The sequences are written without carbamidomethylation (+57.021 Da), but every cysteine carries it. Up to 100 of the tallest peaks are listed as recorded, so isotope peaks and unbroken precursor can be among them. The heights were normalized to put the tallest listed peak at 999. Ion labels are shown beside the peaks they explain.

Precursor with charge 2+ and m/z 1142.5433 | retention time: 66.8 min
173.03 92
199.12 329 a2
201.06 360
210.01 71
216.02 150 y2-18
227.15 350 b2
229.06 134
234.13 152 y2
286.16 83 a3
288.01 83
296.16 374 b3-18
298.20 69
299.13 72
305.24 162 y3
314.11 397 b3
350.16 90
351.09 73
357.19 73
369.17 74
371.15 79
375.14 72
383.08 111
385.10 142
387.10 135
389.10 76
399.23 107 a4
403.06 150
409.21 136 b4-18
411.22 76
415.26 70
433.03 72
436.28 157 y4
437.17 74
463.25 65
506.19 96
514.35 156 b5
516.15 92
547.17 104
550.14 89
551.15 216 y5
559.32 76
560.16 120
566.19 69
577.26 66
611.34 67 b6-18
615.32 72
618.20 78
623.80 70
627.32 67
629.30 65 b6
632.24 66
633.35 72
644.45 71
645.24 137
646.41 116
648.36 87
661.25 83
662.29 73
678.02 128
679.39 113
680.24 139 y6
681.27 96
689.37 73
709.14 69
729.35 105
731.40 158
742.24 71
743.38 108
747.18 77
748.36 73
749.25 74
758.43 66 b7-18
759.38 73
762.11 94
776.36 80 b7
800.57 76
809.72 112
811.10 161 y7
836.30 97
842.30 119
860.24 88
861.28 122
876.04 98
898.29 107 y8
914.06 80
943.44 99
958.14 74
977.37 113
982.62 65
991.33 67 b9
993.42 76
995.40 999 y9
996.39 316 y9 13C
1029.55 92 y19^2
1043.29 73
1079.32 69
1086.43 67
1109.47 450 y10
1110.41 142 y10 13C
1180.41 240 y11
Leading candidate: IISISDFNTLANPSMEDMASK [firm, 99%]
Calculated mass: 2283.0763 Da
Matched intensity: 46%
Backbone bonds with an ion: 16 of 20
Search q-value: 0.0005
Measured neutral mass: 2283.072 Da

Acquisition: The sample was prepared from Saccharomyces cerevisiae. Experimental condition: material: chromatin fraction. The peptides result from digestion with trypsin. Instrument = Orbitrap Fusion; fragmentation = HCD. Fragment masses are of low resolution, good to about 0.5 m/z.